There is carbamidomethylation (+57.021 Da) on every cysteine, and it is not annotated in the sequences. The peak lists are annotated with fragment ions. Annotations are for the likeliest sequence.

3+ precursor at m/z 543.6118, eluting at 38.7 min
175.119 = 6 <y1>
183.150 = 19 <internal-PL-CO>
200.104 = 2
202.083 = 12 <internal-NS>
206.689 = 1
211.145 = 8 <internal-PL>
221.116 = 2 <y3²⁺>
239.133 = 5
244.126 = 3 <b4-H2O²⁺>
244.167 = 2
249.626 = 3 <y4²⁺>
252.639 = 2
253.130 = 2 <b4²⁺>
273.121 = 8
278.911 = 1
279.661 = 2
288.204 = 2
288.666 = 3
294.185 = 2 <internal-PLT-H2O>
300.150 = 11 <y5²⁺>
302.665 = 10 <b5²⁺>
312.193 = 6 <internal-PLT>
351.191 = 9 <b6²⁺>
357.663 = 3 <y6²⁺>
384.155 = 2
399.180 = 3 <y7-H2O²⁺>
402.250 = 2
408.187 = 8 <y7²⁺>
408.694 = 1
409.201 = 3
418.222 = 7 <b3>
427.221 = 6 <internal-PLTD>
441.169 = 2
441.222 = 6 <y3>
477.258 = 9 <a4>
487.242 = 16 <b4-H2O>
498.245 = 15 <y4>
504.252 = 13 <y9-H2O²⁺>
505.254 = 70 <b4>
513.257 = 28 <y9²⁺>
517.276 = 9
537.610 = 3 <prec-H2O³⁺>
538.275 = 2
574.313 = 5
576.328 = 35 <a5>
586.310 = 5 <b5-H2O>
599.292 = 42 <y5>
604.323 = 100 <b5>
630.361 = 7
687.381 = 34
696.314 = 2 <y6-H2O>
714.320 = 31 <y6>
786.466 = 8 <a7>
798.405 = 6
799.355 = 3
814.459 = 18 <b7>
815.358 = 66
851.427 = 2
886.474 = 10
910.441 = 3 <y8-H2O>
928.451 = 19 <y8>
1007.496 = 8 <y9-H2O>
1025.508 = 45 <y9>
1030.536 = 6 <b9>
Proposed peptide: RFNSVPLTDTGHER - 0.99
Mods: none | Chemical formula: C69H109N23O23 | Matched intensity: 77% | Protein: Macrophage colony-stimulating factor 1 (CSF1, P09603) | Protein positions: 470-483 | Observed mass: 1627.814 Da

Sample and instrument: Taxonomy: Homo sapiens. Sample conditions: strain: MDA-MB-231 bone tropic 1833 subclone; material: conditioned medium (secretome); treatment: hypoxia (1% oxygen); time: 24 h; medium: serum-free DMEM; method: label-free. Precursor fragmentation: HCD.